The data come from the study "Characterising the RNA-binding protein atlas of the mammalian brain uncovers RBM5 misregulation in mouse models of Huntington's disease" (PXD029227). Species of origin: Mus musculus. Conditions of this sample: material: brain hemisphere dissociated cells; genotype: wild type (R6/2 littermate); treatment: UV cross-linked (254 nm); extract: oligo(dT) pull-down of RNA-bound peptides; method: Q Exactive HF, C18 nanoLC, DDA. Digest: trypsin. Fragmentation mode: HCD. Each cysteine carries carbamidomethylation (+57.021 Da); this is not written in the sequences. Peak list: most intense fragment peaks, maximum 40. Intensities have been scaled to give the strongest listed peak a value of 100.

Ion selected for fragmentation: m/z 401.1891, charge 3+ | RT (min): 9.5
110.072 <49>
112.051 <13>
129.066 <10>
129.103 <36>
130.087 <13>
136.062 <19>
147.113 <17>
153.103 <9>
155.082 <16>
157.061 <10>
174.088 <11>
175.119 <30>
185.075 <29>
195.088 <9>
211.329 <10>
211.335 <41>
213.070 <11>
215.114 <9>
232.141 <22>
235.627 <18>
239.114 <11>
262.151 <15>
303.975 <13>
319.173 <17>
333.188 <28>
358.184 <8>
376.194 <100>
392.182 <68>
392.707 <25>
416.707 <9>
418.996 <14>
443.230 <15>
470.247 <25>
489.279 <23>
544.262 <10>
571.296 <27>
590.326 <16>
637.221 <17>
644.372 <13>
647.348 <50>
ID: NSDTHGTLGSGR - confident, 99%
Modified residues: none; Molecular formula: C46H76N18O20; Mass error: -2.4 ppm; Explained intensity: 46%; Backbone bonds with an ion: 10 of 11; Residues the ladder does not order: S2-D3
Fragment ions: 376.194 y4; 647.348 y7; 110.072 immonium H; 175.119 y1; 392.707 y8^2+; 489.279 y5; 232.141 y2; 319.173 y3; 590.326 y6; 443.230 y9^2+; 174.088 a2; 239.114 internal-TH; 544.262 y11^2+; 215.114 y2-NH3; 195.088 internal-HG; 358.184 y4-H2O